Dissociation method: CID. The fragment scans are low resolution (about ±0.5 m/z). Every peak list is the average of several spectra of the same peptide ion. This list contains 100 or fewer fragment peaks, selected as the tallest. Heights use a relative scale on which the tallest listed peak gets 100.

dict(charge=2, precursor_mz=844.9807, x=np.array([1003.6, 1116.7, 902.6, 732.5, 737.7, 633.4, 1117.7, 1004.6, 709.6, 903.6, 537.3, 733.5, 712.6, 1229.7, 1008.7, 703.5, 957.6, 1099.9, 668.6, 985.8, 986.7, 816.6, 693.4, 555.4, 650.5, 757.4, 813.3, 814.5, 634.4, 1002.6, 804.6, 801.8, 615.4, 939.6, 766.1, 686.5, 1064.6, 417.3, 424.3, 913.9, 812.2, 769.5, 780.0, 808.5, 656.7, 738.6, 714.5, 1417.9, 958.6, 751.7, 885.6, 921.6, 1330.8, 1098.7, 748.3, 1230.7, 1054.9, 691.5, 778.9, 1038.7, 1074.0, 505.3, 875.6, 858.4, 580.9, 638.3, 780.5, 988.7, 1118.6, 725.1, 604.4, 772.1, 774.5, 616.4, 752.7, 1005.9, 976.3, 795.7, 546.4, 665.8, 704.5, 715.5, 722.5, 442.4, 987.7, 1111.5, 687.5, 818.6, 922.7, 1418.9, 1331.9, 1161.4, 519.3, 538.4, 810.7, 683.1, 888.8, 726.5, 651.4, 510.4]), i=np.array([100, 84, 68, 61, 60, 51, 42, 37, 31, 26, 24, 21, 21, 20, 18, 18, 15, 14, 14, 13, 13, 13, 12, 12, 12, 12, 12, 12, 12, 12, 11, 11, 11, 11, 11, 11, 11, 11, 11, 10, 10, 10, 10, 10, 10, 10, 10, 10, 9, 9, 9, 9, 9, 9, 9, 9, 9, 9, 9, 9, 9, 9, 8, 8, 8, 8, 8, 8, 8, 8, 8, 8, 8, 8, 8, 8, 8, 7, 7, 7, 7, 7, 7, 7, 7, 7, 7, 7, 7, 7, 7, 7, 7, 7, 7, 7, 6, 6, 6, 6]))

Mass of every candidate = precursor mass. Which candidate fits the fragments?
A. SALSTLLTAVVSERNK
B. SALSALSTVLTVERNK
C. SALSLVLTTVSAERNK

A, which is SALSTLLTAVVSERNK.

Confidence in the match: 0.99
Fragment ions: y9 (1003.6) | y10 (1116.7) | y8 (902.6) | y6 (732.5) | y5 (633.4) | y10 iso1 (1117.7) | y9 iso1 (1004.6) | y13++ (709.6) | y8 iso1 (903.6) | y6 iso1 (733.5) | y11 (1229.7) | b10 (957.6) | b6-H2O (555.4) | y5 iso1 (634.4) | y5-H2O or y11++ (615.4) | b10-H2O (939.6) | y14++ (766.1) | b7 (686.5) | y3 (417.3) | b8-H2O (769.5) | y13 (1417.9) | b10 iso1 (958.6) | y12 (1330.8) | y10-H2O (1098.7) | y11 iso1 (1230.7) | b11-H2O (1038.7) | y4 (546.4) | b5-H2O (442.4) | y13 iso1 (1418.9) | y12 iso1 (1331.9)